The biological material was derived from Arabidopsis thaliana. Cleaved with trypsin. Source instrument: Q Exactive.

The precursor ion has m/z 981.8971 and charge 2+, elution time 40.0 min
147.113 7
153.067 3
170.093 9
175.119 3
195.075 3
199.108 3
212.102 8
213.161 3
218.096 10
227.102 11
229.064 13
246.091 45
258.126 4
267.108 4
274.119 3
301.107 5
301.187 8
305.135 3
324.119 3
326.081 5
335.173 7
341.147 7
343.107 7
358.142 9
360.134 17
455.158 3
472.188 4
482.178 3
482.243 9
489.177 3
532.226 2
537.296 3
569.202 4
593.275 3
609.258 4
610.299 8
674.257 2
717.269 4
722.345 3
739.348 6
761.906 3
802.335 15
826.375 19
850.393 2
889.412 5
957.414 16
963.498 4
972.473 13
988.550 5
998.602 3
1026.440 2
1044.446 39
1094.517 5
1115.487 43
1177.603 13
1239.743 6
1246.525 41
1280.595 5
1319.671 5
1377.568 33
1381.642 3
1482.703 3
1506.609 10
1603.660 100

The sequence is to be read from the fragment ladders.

Precursor m/z 981.8971, charge 2+, neutral mass 1961.780 Da.

Series: y; read from: C-terminus; start: water plus a proton (19.018):
y1 147.113: +128.095 = K
y3 335.173: +188.060 = possibly G + M, or S + T
y4 482.243: +147.070 = F
y5 610.299: +128.056 = Q
y6 739.348: +129.049 = E
y7 826.375: +87.027 = S
y8 957.414: +131.039 = M
y9 1044.446: +87.032 = S
y10 1115.487: +71.041 = A
y11 1246.525: +131.038 = M
y12 1377.568: +131.043 = M
y13 1506.609: +129.041 = E
y14 1603.660: +97.051 = P
MH+ - last y ion: 359.13 = a stretch of undetermined residues

Starting from a proton (1.007), the b series reads from the N-terminus:
b2 246.091: +245.084 = possibly M + N
b3 360.134: +114.043 = N
b 717.269: +357.135 = a stretch of undetermined residues

Result: (245.084 Da)NPEMMASMSEQF(188.060 Da)K, incomplete where a mass is shown.

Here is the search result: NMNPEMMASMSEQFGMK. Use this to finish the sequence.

245.084 Da is NM, whose residues add up to 245.083.
188.060 Da is GM, whose residues add up to 188.062.
The peptide's calculated mass is 1961.781 Da.

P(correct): 99%
Assignments: 147.113 is y1+ | 199.108 is int(PE-CO) | 212.102 is int(NP) | 218.096 is a2+ | 227.102 is int(PE) | 229.064 is b2-NH3+ | 246.091 is b2+ | 335.173 is y3+ | 341.147 is int(NPE) | 343.107 is b3-NH3+ | 358.142 is int(PEM) | 360.134 is b3+ | 472.188 is int(MNPE) | 482.243 is y4+ | 569.202 is b5-NH3+ | 593.275 is y5-NH3+ | 610.299 is y5+ | 717.269 is b6+ | 739.348 is y6+ | 802.335 is y14++ | 826.375 is y7+ | 957.414 is y8+ | 1026.440 is y9-H2O+ | 1044.446 is y9+ | 1115.487 is y10+ | 1246.525 is y11+ | 1377.568 is y12+ | 1506.609 is y13+ | 1603.660 is y14+